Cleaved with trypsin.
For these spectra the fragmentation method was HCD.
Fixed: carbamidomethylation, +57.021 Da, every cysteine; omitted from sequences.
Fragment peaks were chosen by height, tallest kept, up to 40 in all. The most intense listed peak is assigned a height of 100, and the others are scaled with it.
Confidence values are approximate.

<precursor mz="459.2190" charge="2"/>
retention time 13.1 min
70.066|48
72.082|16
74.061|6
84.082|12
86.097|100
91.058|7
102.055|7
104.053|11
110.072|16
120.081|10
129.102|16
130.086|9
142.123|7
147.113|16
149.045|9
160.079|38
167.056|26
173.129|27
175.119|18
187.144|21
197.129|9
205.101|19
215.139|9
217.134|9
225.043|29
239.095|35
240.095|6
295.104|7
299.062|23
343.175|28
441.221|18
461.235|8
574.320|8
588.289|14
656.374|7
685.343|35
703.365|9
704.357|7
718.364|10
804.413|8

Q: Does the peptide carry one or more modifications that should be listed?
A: No modifications to list.

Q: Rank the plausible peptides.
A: MTPFHER (confident, 99%)

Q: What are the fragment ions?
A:
70.066: imm. P
685.343: y5
343.175: y5²⁺
205.101: a2
441.221: y3
175.119: y1
110.072: imm. H
588.289: y4
104.053: imm. M
120.081: imm. F
102.055: imm. E
74.061: imm. T